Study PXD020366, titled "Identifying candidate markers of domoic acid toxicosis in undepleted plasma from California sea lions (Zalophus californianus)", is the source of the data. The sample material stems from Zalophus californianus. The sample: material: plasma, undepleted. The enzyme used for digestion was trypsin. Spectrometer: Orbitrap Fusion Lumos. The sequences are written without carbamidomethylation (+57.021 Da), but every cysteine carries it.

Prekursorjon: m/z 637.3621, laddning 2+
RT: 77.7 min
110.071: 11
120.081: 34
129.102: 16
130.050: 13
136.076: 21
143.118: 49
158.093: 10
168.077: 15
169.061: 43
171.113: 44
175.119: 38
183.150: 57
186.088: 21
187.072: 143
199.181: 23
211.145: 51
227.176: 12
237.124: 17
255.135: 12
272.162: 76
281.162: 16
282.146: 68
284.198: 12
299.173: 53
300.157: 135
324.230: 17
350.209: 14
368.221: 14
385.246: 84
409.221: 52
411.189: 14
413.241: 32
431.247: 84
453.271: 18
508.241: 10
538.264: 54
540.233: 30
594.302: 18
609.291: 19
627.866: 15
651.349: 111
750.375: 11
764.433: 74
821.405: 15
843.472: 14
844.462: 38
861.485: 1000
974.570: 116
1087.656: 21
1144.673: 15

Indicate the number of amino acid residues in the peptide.
The peptide is 11 residues long.

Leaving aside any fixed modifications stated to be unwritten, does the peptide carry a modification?
Yes; deamidation on Q1.

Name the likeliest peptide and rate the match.
Q(deam)GLLPLLESFR
Confidence in the match: 99%

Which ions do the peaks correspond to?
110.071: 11 none
120.081: 34 imm. F
129.102: 16 none
130.050: 13 none
136.076: 21 none
143.118: 49 int. GL-CO
158.093: 10 y1-NH3
168.077: 15 none
169.061: 43 b2-H2O
171.113: 44 int. GL
175.119: 38 y1
183.150: 57 int. LP-CO
186.088: 21 none
187.072: 143 b2
199.181: 23 int. LL-CO
211.145: 51 int. LP
227.176: 12 int. LL
237.124: 17 none
255.135: 12 none
272.162: 76 a3
281.162: 16 none
282.146: 68 b3-H2O
284.198: 12 int. GLL
299.173: 53 none
300.157: 135 b3
324.230: 17 int. LLP
350.209: 14 none
368.221: 14 none
385.246: 84 a4
409.221: 52 y3
411.189: 14 none
413.241: 32 b4
431.247: 84 y7 2+
453.271: 18 int. PLLE
508.241: 10 none
538.264: 54 y4
540.233: 30 none
594.302: 18 none
609.291: 19 none
627.866: 15 none
651.349: 111 y5
750.375: 11 none
764.433: 74 y6
821.405: 15 none
843.472: 14 y7-H2O
844.462: 38 y7-NH3
861.485: 1000 y7
974.570: 116 y8
1087.656: 21 y9
1144.673: 15 y10

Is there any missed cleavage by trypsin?
It has none.

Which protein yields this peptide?
Apolipoprotein A-I (APOA1, A0A6J2BWZ3), residues 239 to 249.